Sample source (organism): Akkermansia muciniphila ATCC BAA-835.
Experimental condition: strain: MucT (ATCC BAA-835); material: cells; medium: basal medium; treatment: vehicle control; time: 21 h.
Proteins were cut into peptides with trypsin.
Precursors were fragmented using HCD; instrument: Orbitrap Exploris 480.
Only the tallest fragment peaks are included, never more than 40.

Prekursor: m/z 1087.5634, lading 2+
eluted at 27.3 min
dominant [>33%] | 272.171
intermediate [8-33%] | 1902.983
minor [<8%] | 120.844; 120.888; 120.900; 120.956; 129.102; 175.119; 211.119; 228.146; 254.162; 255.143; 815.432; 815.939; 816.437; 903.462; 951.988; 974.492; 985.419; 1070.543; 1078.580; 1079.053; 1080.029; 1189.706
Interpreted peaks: 272.17: y2 | 1189.71: b12 | 1079.05: prec-NH3(2+) | 985.42: y7 | 175.12: y1 | 211.12: b2-NH3 | 228.15: b2 | 255.14: y2-NH3 | 951.99: b17(2+) | 254.16: y2-H2O
Putative peptide: ARPGGAPILLKDC(pam)YNFDPR (speculative, 35%) / other (fair, 65%)